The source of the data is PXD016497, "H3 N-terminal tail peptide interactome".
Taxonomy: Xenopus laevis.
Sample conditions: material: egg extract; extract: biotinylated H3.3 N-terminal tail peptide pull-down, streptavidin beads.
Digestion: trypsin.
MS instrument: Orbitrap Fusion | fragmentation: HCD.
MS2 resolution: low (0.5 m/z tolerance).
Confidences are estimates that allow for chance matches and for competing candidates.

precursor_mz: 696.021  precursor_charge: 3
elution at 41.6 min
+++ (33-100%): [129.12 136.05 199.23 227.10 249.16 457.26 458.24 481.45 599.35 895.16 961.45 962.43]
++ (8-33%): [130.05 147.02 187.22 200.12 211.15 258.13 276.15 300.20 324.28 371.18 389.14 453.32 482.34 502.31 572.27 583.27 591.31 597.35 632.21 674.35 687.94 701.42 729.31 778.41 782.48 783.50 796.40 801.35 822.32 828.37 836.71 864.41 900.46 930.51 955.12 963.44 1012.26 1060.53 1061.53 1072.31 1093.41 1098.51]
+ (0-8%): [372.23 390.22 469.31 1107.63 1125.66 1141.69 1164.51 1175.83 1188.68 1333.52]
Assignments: [(457.26, "y4"), (572.27, "y5"), (701.42, "y6"), (864.41, "y7"), (961.45, "y8"), (481.45, "y8^2"), (1060.53, "y9"), (1188.68, "y10"), (895.16, "y16^2"), (930.51, "y17^2"), (227.10, "b2"), (1125.66, "b11"), (1107.63, "b11-H2O"), (199.23, "a2"), (136.05, "Y immonium"), (458.24, "y4 M+1"), (962.43, "y8 M+1"), (1061.53, "y9 M+1")]
Proposed peptide: LIAPGTDETQVPYEDPGKR
Probability correct: 0.99
Close rivals: none
PTMs: none | Calculated mass: 2085.0378 Da | Explained intensity: 49% | Bond coverage: 9 of 18 | Precursor neutral mass: 2085.041 Da